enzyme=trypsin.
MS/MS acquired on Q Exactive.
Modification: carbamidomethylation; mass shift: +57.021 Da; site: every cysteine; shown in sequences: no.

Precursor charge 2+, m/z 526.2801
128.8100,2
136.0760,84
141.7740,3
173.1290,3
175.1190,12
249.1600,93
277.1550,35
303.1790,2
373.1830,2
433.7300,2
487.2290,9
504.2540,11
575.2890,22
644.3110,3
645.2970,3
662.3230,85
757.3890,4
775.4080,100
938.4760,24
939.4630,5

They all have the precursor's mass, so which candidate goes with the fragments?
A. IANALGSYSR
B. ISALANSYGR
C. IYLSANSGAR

(C)
Matched ions (b and y): 2 for A, 2 for B and 8 for C.

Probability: 99%
Peak labels: 136.0760 imm Y, 175.1190 y1, 249.1600 a2, 277.1550 b2, 303.1790 y3, 373.1830 y4-NH3, 487.2290 y5-NH3, 504.2540 y5, 575.2890 y6, 644.3110 y7-H2O, 645.2970 y7-NH3, 662.3230 y7, 757.3890 y8-H2O, 775.4080 y8, 938.4760 y9